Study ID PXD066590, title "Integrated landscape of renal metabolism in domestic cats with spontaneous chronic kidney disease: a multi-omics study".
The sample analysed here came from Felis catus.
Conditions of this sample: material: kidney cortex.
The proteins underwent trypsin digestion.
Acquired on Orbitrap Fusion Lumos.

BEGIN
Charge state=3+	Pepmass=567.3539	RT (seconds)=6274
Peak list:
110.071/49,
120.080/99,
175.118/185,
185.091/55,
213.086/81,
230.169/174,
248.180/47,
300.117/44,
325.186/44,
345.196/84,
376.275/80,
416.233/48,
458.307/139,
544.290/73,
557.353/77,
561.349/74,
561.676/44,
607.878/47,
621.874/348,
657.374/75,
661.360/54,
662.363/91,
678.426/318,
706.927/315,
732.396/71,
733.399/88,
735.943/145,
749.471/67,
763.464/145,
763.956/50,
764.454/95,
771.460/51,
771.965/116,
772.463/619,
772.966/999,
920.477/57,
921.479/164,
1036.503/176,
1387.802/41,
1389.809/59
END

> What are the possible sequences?
[+229.1629]-DAQLVK[+229.1629]ELGLR, 99%

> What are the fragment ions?
175.118 → y_1
458.307 → y_4
345.196 → b_1
416.233 → b_2
544.290 → b_3
657.374 → b_4
557.353 → b_6++
621.874 → b_7++
706.927 → b_9++
763.464 → b_10++
561.349 → prec-H2O+++
561.676 → prec-NH3+++
230.169 → intact tag

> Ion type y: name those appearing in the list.
y1 and y4.

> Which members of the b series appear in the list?
b1, b2, b3, b4, b6, b7, b9 and b10.